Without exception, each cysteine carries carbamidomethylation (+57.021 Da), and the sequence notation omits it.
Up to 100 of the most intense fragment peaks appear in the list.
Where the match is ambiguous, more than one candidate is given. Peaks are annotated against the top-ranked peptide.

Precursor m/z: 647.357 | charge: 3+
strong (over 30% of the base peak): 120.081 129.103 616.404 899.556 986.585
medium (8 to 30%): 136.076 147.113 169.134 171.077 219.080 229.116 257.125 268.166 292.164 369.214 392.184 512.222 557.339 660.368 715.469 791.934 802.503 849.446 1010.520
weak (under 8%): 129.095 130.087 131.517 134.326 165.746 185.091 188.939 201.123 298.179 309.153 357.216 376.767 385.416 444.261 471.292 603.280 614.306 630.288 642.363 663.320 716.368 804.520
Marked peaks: 899.56 = y9+; 129.10 = y1-H2O+; 986.59 = y10+; 120.08 = imm(F); 616.40 = y6+; 136.08 = imm(Y); 802.50 = y8+; 292.16 = b2+; 147.11 = y1+; 660.37 = b6+; 715.47 = y7+; 369.21 = PVTA internal; 642.36 = b6-H2O+; 201.12 = VT internal; 663.32 = PVTAFM[+15.9949] internal; 185.09 = SP internal; 130.09 = y1-NH3+
Call: YKPVTAFM[+15.9949]SPSVATALIK (0.90)
Mods: oxidation on M8 | Formula: C90H146N20O25S | Matched intensity: 61% | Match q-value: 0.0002 | Protein: Luciferin 4-monooxygenase-like (LOC113493425, A0A7E5VFZ4) | Protein positions: 270-287 | Species: Trichoplusia ni | Observed mass: 1939.049 Da

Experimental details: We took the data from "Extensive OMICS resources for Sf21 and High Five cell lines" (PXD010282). Species listed for the study: Spodoptera frugiperda and Trichoplusia ni. Sample conditions: strain: High Five; material: cells; extract: tryptic peptides, high pH reversed-phase prefractionated; method: MaxQuant Andromeda peak list, HCD FTMS. The protease here was trypsin. Peaks come from MaxQuant's processed lists, in which most multiply charged fragments are given as 1+.